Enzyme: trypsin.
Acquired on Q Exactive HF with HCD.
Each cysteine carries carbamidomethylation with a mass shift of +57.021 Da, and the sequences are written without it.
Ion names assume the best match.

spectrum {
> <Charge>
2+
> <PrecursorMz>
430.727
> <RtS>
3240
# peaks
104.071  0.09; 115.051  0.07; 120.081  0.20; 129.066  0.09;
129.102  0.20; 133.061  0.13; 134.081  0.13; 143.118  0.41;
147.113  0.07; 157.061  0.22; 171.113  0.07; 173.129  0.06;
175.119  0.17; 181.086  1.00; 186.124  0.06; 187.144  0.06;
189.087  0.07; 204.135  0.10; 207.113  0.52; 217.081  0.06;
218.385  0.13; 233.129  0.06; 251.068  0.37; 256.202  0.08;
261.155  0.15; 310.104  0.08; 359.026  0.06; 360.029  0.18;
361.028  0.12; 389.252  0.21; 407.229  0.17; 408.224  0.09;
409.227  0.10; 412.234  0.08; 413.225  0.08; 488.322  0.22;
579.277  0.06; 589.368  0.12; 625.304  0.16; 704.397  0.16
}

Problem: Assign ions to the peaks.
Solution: {"175.119": "y1", "389.252": "y3", "488.322": "y4", "589.368": "y5", "704.397": "y6", "157.061": "b1", "129.066": "a1"}

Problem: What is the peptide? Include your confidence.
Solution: (+42.01)-NDTVTIR [0.99]

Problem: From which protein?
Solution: Small ribosomal subunit protein eS24 (RPS24, P62847), residues 2 to 8.

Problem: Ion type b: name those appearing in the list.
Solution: b1.

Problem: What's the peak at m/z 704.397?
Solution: The annotation at m/z 704.397 is y6, which stands for the last 6 residues (DTVTIR), charge 1+.